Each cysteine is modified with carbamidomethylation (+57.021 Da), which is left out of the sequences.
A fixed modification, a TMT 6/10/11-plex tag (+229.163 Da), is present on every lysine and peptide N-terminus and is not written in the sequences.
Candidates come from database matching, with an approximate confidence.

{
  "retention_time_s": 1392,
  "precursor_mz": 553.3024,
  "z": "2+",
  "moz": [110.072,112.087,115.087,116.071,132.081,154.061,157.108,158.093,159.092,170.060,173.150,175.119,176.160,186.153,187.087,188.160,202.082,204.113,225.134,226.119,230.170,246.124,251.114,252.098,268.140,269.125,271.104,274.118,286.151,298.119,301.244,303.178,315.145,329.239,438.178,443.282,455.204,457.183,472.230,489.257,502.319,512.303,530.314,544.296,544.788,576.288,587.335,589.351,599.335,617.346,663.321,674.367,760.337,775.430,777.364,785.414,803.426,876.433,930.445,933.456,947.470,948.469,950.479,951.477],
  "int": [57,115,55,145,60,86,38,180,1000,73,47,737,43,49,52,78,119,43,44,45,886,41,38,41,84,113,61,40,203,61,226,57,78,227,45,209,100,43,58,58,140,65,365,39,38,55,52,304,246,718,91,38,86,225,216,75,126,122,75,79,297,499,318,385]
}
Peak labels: imm W at 159.092, whole tag at 230.170, y1 at 175.119, b4 at 617.346, b3 at 530.314, a4 at 589.351, b4-18 at 599.335, b1 at 329.239, a1 at 301.244, a5 at 775.430, y6 at 777.364, b2 at 443.282, y2-17 at 286.151, y1-17 at 158.093, a3 at 502.319, b5 at 803.426, internal NS at 202.082, imm R-17 at 112.087, y5 at 663.321, y6-17 at 760.337, internal WQ at 315.145, b5-18 at 785.414, b3-18 at 512.303, y3-17 at 472.230, y3 at 489.257, y2 at 303.178, y4 at 576.288, internal SW-28 at 246.124, internal SW at 274.118, p-18^2 at 544.296, p-17^2 at 544.788, y1-18 at 157.108
ID: VNSSWQR (prob. 99%)
PTMs: only the fixed ones; Elemental formula: C45[13C]4H77N14[15N]O14; Error: +2.1 ppm; Explained intensity: 68%; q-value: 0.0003; Source protein: Pyridoxal phosphate homeostasis protein (PLPBP, O94903); Location: 126-132; Taxon: Homo sapiens

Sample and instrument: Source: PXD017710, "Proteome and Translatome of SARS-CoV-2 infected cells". Species sampled: Homo sapiens. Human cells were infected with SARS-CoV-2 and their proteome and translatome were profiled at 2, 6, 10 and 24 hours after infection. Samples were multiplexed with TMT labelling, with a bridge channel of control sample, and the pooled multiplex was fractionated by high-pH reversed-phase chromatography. Experimental condition: run type: fraction series; material: cells; fraction: 5. The digesting enzyme was trypsin. Fragmentation: HCD; instrument: Q Exactive HF.